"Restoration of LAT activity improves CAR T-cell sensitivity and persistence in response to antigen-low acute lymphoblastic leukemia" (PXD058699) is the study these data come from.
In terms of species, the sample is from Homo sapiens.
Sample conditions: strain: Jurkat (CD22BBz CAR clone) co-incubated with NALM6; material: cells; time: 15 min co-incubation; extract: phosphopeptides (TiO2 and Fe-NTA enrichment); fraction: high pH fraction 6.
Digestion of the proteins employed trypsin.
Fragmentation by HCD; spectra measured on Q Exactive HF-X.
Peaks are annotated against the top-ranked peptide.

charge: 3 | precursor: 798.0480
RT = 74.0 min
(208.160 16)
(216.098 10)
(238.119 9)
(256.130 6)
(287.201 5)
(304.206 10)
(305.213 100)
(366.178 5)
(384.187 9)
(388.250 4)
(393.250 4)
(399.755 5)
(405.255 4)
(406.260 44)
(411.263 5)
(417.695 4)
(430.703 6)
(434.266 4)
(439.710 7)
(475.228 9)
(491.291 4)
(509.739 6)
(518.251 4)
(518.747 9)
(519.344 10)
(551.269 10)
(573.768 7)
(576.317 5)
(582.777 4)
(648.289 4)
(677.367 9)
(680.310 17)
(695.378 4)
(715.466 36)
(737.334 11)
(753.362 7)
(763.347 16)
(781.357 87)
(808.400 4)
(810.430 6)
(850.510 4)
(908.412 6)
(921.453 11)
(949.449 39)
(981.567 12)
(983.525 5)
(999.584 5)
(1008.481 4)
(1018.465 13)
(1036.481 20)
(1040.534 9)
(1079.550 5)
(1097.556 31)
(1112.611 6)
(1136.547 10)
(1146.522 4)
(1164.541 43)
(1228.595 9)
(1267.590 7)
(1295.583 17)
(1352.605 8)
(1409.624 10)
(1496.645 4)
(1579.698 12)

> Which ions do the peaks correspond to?
  208.16 y(2) +GK(+4.03)
  305.21 y(3) +P
  406.26 y(4) +T
  519.34 y(5) +L
  715.47 y(7) +PV
  1040.53 y(10) +GST(+79.97)
  1097.56 y(11) +G
  1228.60 y(12) +M
  551.27 b(4)
  680.31 b(5) +E
  781.36 b(6) +T
  439.71 b(7)(2+) +P
  949.45 b(8) +A
  475.23 b(8)(2+)
  1036.48 b(9) +S
  518.75 b(9)(2+)
  1164.54 b(10) +Q
  582.78 b(10)(2+)
  1295.58 b(11) +M
  648.29 b(11)(2+)
  1352.61 b(12) +G
  1409.62 b(13) +G
  1496.65 b(14) +S
  287.20 y(3)-H2O
  388.25 y(4)-H2O
  399.76 y(8)-H3PO4(2+)
  999.58 y(11)-H3PO4
  1079.55 y(11)-H2O
  763.35 b(6)-H2O
  430.70 b(7)-H2O(2+)
  1018.47 b(9)-H2O
  509.74 b(9)-H2O(2+)
  1146.52 b(10)-H2O
  573.77 b(10)-H2O(2+)
  1579.70 b(15)-H3PO4
  753.36 a(6)
  921.45 a(8)
  1008.48 a(9)
  1136.55 a(10)
  1267.59 a(11)
  216.10 internal SQ
  238.12 internal PAS-H2O
  256.13 internal PAS
  384.19 internal PASQ
  411.26 internal PVLT

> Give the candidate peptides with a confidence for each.
1) SR(+6.02)WDETPASQMGGST(+79.97)PVLTPGK(+4.03): good, 90%
2) SR(+6.02)WDETPASQMGGS(+79.97)TPVLTPGK(+4.03): speculative, 5%

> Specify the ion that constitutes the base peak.
Identity of m/z 305.213: y(3) - the last 3 residues (PGK), charge 1+.

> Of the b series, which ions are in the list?
b4, b5, b6, b7, b8, b9, b10, b11, b12, b13 and b14.